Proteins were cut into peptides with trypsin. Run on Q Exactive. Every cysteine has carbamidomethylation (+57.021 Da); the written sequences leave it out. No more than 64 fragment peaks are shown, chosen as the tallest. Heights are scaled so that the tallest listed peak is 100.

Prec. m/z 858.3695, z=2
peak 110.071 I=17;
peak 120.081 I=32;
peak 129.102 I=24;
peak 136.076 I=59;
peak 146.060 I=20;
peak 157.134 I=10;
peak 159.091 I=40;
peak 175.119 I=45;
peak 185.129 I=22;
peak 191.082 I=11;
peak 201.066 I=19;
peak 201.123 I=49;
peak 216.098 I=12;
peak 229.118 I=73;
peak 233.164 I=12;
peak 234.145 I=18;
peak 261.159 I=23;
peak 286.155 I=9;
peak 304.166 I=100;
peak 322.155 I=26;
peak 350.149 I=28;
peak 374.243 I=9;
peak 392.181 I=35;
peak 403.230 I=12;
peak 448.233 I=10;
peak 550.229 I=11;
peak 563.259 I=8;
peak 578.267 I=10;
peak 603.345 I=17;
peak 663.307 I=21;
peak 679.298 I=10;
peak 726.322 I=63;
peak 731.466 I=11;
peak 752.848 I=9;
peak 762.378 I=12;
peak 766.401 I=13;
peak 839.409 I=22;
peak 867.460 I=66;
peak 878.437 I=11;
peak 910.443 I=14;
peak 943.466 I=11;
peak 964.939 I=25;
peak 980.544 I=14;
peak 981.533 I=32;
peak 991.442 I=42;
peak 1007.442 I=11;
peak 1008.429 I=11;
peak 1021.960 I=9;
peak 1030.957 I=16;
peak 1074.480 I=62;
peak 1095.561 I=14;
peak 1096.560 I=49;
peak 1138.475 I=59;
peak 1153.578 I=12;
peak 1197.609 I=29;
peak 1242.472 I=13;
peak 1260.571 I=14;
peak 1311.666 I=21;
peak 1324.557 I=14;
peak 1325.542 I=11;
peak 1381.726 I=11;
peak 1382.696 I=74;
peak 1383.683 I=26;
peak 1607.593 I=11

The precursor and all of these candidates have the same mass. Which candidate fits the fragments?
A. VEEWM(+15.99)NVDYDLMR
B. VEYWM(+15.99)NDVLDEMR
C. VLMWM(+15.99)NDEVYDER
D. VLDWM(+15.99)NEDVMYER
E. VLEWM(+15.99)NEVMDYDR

Choice B, VEYWM(+15.99)NDVLDEMR.

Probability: 99%
Assignments: imm(Y) 136.076, imm(W) 159.091, y1 175.119, a2 201.123, b2 229.118, b3 392.181, y4 550.229, b4 578.267, y5 663.307, y6 762.378, y8 991.442, y9-CH4SO 1074.480, y9 1138.475, y10-CH4SO 1260.571, y10 1324.557